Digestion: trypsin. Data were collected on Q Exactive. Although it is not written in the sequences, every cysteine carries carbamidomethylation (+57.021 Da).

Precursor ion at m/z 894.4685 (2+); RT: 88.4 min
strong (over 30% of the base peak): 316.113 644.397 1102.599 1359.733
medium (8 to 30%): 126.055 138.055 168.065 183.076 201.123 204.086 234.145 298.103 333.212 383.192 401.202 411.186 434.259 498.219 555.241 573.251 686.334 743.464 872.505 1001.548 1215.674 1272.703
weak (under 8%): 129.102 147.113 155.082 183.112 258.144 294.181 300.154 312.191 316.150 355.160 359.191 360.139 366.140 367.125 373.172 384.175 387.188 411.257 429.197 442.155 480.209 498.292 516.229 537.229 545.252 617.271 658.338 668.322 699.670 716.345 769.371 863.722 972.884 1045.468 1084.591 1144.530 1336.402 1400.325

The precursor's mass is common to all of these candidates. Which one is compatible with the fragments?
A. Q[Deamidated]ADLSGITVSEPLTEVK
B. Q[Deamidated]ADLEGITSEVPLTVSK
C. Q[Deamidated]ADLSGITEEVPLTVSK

Candidate C.

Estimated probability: 99%
Fragment assignments: y1 +K = 147.11, y2 +S = 234.15, y3 +V = 333.21, y4 +T = 434.26, y6 +PL = 644.40, y7 +V = 743.46, y8 +E = 872.51, y9 +E = 1001.55, y10 +T = 1102.60, y11 +I = 1215.67, y12 +G = 1272.70, y13 +S = 1359.73, b3 +Q[Deamidated]AD = 316.11, b4 +L = 429.20, b5 +S = 516.23, b6 +G = 573.25, b7 +I = 686.33, b10 +TEE = 1045.47, b11 +V = 1144.53, y1-18 = 129.10, y10-18 = 1084.59, b2-18 = 183.08, b3-18 = 298.10, b4-18 = 411.19, b5-18 = 498.22, b6-18 = 555.24, b7-18 = 668.32, b8-18 = 769.37, a4 = 401.20, a6 = 545.25, a7 = 658.34, int LS-18 = 183.11, int LS = 201.12, int LSG = 258.14, int PLT-18 = 294.18, int ADL = 300.15, int PLT = 312.19, int DLS = 316.15, int SGIT = 359.19, int TEE = 360.14, int DLSG = 373.17, int ADLS = 387.19, int VPLT = 411.26, int PLTVS = 498.29